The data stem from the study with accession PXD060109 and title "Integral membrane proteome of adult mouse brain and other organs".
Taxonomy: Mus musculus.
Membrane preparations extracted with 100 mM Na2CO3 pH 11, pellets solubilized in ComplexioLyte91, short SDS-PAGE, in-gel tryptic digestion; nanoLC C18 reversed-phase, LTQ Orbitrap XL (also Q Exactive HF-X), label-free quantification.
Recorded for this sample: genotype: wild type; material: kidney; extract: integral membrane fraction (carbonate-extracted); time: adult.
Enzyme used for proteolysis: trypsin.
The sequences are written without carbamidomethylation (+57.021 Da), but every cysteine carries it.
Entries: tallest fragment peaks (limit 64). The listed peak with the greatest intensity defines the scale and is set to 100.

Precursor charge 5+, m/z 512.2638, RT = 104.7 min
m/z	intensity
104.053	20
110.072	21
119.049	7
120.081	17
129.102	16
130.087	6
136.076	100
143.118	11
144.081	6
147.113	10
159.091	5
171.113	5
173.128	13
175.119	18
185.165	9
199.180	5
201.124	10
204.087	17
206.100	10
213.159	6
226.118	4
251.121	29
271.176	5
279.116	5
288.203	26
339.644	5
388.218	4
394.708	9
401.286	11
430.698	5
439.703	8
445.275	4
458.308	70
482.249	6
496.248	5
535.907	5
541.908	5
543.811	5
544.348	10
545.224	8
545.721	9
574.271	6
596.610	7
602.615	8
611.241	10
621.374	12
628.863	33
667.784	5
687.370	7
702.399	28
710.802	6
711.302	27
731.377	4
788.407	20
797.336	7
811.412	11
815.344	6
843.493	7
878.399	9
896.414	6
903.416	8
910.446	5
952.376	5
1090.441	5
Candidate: EGKEHDLSISSDSTHVTLYGLLR - 90%
PTMs: none; Calculated monoisotopic mass: 2556.2820 Da; Error: +0.2 ppm; Intensity explained: 39%; Cleavages seen: 8 of 22; From protein: Oxysterol-binding protein-related protein 8 (Osbpl8, B9EJ86); Organism: Mus musculus; Measured neutral mass: 2556.283 Da; Residues the ladder does not order: E1-S8, I9-S10, S11-H15, V16-L18
Assigned peaks:
110.072 → imm(H)
136.076 → imm(Y)
175.119 → y_1
271.176 → y_2-NH3
288.203 → y_2
339.644 → b_6-H2O^2
401.286 → y_3
439.703 → b_8-H2O^2
458.308 → y_4
496.248 → b_9-H2O^2
541.908 → b_15^3
621.374 → y_5
731.377 → y_13^2
878.399 → b_8-H2O
896.414 → b_8
903.416 → b_17-H2O^2